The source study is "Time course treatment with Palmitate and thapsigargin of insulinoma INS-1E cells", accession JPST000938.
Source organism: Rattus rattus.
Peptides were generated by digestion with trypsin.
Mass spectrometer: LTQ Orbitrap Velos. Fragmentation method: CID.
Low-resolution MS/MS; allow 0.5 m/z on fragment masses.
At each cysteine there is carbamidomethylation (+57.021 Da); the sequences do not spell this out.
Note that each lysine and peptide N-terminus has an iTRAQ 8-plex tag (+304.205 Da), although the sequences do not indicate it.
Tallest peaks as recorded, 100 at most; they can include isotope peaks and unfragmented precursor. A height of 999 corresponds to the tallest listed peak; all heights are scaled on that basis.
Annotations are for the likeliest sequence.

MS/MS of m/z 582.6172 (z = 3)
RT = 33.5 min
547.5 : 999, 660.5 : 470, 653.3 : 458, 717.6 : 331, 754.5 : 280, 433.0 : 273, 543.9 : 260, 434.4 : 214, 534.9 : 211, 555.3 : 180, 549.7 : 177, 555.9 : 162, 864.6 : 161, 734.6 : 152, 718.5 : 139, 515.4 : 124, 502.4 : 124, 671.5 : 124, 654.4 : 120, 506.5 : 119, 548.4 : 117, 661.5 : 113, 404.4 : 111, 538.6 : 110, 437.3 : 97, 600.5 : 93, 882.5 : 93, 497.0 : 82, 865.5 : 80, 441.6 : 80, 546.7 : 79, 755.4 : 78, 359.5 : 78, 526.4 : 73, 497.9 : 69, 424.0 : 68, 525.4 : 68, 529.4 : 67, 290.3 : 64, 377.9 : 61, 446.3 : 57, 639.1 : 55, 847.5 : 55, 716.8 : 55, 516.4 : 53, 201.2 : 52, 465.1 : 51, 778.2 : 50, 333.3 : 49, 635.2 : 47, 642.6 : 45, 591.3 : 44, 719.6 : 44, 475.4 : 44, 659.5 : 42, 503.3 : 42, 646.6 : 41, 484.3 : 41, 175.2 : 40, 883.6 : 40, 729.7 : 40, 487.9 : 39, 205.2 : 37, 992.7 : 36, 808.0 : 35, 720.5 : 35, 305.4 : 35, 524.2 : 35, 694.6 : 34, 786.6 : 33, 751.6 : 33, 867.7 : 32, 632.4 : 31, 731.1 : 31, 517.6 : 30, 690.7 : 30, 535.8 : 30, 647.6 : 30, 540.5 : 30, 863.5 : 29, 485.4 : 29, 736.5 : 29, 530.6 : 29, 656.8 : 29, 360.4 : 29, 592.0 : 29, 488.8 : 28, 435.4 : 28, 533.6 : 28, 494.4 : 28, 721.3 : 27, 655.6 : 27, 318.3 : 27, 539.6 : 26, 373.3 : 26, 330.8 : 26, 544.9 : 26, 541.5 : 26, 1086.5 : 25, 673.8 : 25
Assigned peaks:
  175.2 y1
  290.3 y2
  437.3 y3
  653.3 y5
  754.5 y6
  377.9 y6^2
  882.5 y7
  441.6 y7^2
  515.4 y8^2
  1086.5 y9
  543.9 y9^2
  600.5 y10^2
  434.4 b1
  660.5 b3
  717.6 b4
  864.6 b5
  992.7 b6
  497.0 b6^2
  506.5 y8-18^2
  534.9 y9-18^2
  529.4 b2-18
  538.6 b7-18^2
  433.0 y7-18^2 or b5^2
  547.5 b2 or b7^2
  435.4 b1+i
  654.4 y5+i
  661.5 b3+i
  718.5 b4+i
  755.4 y6+i
  865.5 b5+i
  883.6 y7+i
Shortlist: {"EILGM[Oxidation]QTSEM[Oxidation]DR": "confident"}
Mods: oxidation on M5 and oxidation on M10
Matched intensity: 60%
Bonds covered: 10 of 11
Protein match: Enhancer trap locus 4 (Etl4, A0A8I6GEH8)
Residues: 129-140